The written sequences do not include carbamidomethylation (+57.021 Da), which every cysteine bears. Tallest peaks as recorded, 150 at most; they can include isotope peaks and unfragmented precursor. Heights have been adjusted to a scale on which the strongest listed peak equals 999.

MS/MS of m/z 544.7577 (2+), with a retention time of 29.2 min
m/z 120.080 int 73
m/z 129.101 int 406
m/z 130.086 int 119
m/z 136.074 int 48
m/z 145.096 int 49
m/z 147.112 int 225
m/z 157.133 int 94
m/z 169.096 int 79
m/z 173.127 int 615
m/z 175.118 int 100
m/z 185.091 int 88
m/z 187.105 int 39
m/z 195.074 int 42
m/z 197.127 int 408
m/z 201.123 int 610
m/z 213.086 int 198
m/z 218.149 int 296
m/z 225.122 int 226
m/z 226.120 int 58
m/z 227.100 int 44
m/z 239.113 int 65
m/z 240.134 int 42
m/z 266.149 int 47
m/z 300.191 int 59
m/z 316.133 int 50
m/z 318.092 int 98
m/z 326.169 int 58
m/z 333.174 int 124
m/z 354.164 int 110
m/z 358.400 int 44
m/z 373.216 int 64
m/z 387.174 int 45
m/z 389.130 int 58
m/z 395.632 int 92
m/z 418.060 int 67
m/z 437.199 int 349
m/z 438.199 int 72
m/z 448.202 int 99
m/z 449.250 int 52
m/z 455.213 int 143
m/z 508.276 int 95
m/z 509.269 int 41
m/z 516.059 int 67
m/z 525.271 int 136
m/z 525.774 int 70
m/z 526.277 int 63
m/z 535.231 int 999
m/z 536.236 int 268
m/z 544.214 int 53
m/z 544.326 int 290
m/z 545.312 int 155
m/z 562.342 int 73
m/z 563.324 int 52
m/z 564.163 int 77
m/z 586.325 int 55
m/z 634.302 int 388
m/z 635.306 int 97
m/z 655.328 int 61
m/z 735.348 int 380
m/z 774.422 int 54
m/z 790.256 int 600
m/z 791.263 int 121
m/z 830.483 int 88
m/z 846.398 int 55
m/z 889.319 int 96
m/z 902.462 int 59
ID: [-17.0265]-QLETVSDDAK, probability 99%
PTMs: cyclisation to pyroglutamate on the N-terminus; Molecular formula: C45H73N11O20; Error: -2.3 ppm; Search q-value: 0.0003; Source protein: Tetratricopeptide SHNi-TPR domain-containing protein (nasp-2, O17687); Organism: Caenorhabditis elegans; Observed mass: 1087.501 Da; Order not fixed by the main ion series: Q1-L2
Fragment ions:
* 147.11 = y1
* 218.15 = y2
* 333.17 = y3
* 448.20 = y4
* 535.23 = y5
* 634.30 = y6
* 735.35 = y7
* 225.12 = b2
* 354.16 = b3
* 455.21 = b4
* 129.10 = y1-H2O
* 130.09 = y1-NH3
* 201.12 = y2-NH3
* 437.20 = b4-H2O
* 197.13 = a2
* 326.17 = a3
* 318.09 = SDD internal
* 389.13 = SDDA internal
* 438.20 = b4-H2O M+1
* 536.24 = y5 M+1
* 635.31 = y6 M+1

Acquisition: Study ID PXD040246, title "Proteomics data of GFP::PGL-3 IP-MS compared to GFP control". In terms of species, the sample is from Caenorhabditis elegans. The digest was prepared with trypsin. Tandem mass spectra were obtained on Orbitrap Exploris 480 by means of HCD fragmentation.